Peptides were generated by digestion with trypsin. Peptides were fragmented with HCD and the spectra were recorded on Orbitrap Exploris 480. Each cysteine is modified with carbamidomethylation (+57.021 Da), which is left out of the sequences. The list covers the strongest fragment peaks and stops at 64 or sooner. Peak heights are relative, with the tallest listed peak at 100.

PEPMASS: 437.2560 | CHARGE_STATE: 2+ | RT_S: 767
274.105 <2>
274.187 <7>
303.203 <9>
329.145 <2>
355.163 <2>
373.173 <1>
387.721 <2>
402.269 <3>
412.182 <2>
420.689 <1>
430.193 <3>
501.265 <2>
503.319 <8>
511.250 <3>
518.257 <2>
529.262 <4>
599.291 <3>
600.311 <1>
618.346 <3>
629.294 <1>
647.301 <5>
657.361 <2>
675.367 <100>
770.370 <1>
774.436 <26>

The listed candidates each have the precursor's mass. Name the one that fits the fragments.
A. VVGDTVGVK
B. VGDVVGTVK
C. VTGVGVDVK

Answer: A (VVGDTVGVK). b and y ions that find a matching peak: 7 for A, 3 for B and 2 for C.

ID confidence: very high
Ion assignments: [(274.11, "GDT internal"), (303.20, "y3"), (373.17, "VGDT internal"), (387.72, "y8++"), (402.27, "y4"), (503.32, "y5"), (618.35, "y6"), (657.36, "y7-H2O"), (675.37, "y7"), (774.44, "y8")]